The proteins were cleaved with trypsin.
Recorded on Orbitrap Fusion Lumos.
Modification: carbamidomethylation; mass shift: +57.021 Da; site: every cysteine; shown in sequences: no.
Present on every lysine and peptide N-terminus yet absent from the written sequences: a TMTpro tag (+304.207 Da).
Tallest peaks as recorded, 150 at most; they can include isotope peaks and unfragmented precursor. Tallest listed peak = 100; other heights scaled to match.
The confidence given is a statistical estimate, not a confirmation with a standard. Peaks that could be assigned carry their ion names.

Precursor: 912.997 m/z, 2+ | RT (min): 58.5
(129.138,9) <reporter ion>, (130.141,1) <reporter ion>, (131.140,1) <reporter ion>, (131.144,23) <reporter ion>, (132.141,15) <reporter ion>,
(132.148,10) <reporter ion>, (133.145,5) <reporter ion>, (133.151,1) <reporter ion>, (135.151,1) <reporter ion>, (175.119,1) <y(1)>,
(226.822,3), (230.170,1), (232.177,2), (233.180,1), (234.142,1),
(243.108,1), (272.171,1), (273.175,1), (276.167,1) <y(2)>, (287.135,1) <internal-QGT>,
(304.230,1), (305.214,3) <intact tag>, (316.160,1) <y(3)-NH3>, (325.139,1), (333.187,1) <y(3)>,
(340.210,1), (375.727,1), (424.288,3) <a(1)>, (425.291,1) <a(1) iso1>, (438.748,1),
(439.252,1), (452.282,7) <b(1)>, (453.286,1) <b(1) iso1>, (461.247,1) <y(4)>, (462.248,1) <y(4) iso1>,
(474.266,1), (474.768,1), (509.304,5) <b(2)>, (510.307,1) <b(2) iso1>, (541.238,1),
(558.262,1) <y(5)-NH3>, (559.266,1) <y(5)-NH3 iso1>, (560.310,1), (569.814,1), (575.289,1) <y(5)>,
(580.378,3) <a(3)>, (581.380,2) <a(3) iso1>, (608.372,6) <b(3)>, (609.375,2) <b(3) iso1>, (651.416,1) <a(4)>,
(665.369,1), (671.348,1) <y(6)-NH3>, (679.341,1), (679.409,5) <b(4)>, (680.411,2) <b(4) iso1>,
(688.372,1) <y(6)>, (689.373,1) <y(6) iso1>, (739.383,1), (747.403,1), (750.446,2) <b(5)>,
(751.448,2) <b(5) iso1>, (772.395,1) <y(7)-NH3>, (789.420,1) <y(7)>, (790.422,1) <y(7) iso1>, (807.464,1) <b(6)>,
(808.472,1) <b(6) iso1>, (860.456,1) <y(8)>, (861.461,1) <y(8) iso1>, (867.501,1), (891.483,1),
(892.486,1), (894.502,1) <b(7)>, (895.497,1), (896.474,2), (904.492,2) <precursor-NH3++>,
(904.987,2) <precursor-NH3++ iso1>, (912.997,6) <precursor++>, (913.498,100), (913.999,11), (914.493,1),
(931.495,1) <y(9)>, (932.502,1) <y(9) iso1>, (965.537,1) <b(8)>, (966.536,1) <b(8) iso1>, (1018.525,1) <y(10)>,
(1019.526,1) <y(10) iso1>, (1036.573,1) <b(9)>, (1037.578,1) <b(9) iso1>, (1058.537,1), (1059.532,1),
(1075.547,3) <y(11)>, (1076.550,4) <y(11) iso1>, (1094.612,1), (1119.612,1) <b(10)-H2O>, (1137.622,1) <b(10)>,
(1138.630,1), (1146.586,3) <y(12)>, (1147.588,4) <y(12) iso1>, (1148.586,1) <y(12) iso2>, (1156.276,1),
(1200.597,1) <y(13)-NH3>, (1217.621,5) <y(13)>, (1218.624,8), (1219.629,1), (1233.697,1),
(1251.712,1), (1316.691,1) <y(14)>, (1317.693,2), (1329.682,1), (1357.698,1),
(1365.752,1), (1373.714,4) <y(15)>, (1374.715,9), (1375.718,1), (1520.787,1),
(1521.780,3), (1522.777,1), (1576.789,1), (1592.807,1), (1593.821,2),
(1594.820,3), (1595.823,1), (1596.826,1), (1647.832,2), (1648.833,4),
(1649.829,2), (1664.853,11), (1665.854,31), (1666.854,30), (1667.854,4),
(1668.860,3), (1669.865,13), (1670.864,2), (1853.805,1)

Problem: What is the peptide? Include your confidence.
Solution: FGVAAGSAATLNQGTR [99%]